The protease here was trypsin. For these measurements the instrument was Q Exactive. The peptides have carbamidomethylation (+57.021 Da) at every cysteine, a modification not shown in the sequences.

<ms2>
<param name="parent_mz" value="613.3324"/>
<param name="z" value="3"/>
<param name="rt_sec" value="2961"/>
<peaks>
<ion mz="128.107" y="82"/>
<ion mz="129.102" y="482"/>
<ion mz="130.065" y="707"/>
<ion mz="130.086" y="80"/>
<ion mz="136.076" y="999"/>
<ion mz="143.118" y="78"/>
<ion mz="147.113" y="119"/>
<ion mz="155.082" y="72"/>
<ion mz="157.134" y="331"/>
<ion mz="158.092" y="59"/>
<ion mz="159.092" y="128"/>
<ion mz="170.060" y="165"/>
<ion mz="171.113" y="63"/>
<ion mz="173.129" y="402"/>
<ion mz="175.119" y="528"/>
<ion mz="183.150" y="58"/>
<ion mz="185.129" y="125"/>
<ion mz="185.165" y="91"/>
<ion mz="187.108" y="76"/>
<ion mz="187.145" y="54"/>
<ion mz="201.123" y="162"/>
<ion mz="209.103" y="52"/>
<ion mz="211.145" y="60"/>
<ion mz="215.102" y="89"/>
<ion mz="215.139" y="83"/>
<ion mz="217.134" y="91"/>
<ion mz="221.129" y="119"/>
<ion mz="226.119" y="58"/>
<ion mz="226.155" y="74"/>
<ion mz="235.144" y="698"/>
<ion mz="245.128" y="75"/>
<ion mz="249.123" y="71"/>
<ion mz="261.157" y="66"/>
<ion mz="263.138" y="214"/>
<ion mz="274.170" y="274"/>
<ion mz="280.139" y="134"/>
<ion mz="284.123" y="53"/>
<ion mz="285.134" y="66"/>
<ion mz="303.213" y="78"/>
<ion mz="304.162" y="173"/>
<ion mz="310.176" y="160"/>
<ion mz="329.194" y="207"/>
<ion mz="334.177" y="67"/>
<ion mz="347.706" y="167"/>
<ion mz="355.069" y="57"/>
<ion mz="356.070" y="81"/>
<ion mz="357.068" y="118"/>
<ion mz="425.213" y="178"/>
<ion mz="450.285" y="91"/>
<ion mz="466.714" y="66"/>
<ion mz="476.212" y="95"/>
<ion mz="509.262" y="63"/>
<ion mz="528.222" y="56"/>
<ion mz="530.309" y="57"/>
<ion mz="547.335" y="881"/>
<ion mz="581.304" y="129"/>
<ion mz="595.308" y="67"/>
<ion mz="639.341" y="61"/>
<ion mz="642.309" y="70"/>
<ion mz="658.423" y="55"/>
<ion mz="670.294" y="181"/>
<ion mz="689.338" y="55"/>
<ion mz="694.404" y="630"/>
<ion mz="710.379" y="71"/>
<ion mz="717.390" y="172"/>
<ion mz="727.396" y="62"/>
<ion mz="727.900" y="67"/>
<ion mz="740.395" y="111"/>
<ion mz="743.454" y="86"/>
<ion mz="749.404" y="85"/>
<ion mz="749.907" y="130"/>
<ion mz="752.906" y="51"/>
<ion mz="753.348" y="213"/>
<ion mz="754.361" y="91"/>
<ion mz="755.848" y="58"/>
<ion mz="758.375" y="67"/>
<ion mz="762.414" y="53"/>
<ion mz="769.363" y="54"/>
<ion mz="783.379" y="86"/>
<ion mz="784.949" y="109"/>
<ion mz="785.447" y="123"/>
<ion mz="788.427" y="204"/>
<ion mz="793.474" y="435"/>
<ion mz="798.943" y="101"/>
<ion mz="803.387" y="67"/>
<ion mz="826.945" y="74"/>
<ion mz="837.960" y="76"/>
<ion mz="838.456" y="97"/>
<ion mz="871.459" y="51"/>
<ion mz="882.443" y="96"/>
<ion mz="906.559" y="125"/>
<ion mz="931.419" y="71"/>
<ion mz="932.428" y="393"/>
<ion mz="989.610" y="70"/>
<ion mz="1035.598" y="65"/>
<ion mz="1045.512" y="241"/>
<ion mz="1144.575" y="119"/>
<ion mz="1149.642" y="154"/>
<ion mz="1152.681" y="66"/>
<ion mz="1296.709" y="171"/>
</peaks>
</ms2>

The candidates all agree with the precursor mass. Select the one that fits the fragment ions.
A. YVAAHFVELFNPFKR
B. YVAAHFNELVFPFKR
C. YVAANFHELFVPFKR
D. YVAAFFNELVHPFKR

B
For the b and y ions, the match counts are 14 for A, 24 for B, 18 for C and 11 for D.

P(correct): 99%
Assigned peaks: 136.08 [Imm-Y] | 143.12 [internal VA-CO] | 158.09 [y1-NH3] | 171.11 [internal VA] | 175.12 [y1] | 209.10 [internal AH] | 217.13 [y3-NH3++] | 235.14 [a2] | 245.13 [b2-H2O] | 263.14 [b2] | 274.17 [y4++] | 280.14 [internal AAH] | 285.13 [internal HF] | 303.21 [y2] | 334.18 [b3] | 347.71 [y5++] | 450.29 [y3] | 466.71 [b8++] | 528.22 [internal HFNE] | 530.31 [y4-NH3] | 547.34 [y4] | 689.34 [b6] | 694.40 [y5] | 717.39 [y11++] | 752.91 [y12++] | 788.43 [y13++] | 793.47 [y6] | 803.39 [b7] | 837.96 [y14++] | 838.46 [y14++ isotope] | 906.56 [y7] | 932.43 [b8] | 1035.60 [y8] | 1045.51 [b9] | 1144.58 [b10] | 1149.64 [y9] | 1296.71 [y10]